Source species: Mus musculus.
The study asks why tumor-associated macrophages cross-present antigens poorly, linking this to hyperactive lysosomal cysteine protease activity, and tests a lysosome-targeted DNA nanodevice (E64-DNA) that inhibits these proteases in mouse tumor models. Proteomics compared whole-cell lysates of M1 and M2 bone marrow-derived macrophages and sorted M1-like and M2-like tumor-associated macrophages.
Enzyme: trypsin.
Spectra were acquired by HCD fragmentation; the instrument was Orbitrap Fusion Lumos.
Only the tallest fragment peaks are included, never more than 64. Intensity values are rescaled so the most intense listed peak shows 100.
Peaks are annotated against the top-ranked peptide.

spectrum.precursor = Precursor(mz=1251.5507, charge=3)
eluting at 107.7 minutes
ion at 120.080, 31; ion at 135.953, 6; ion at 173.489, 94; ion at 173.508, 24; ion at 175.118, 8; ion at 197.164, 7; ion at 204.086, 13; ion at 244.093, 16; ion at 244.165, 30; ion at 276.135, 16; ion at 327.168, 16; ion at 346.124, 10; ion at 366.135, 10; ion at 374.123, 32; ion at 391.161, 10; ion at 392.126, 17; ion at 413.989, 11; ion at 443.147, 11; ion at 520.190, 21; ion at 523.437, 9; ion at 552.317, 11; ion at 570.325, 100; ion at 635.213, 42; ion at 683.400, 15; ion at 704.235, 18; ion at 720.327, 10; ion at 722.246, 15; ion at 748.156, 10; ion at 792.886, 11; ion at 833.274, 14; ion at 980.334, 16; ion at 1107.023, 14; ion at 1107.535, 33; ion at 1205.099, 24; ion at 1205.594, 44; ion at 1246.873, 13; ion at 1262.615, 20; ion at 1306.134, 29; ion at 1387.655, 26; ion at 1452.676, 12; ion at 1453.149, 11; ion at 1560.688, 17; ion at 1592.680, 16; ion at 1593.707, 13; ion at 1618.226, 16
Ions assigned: 244.165 -> y2 +PK, 570.325 -> y5 +PQT, 683.400 -> y6 +I, 1107.023 -> y19^2+, 1205.099 -> y21^2+ +PV, 392.126 -> b3 +C[+39.9949]TF, 520.190 -> b4 +Q, 635.213 -> b5 +D, 722.246 -> b6 +S, 980.334 -> b8 +EE, 552.317 -> y5-H2O, 374.123 -> b3-H2O, 704.235 -> b6-H2O, 833.274 -> b7-H2O, 244.093 -> int QD, 276.135 -> int FQ, 327.168 -> int PQT, 346.124 -> int SEE, 391.161 -> int FQD, 120.080 -> immonium F, 1205.594 -> y21^2+ isotope
Leading candidate: C[+39.9949]TFQDSEEYSNPVSC[+57.0215]HLDQQSTEESKIPQTPK 40%
Observed mass: 3751.630 Da